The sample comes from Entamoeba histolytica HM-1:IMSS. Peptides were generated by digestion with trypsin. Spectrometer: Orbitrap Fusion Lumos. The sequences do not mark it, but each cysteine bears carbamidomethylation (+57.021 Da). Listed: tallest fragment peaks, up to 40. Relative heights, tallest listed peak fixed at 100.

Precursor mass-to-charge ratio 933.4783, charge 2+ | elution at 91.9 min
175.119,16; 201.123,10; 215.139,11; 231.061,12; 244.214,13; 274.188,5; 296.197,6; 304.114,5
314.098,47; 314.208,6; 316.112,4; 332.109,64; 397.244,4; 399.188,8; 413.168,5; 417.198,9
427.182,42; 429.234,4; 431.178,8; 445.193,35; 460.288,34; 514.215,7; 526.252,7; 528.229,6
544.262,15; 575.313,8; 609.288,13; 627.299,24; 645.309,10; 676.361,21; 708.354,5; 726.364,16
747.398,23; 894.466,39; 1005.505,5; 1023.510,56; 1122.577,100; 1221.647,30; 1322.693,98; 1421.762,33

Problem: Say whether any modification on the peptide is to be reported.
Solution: No.

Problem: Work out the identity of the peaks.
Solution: 175.12 (y1); 274.19 (y2); 460.29 (y4); 575.31 (y5); 676.36 (y6); 747.40 (y7); 894.47 (y8); 1023.51 (y9); 1122.58 (y10); 1221.65 (y11); 1322.69 (y12); 1421.76 (y13); 231.06 (b2); 332.11 (b3); 445.19 (b4); 544.26 (b5); 645.31 (b6); 1005.51 (y9-H2O); 314.10 (b3-H2O); 427.18 (b4-H2O); 526.25 (b5-H2O); 627.30 (b6-H2O); 726.36 (b7-H2O); 304.11 (a3); 417.20 (a4); 201.12 (int. VT); 215.14 (int. TL); 296.20 (int. TLV-H2O); 314.21 (int. TLV); 429.23 (int. DTLV)

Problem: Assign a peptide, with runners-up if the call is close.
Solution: {"DDTLVTVVEFATDSVVR": 0.99}

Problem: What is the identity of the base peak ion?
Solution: Peak at m/z 1122.577, assigned y10: the last 10 residues (VEFATDSVVR), charge 1+.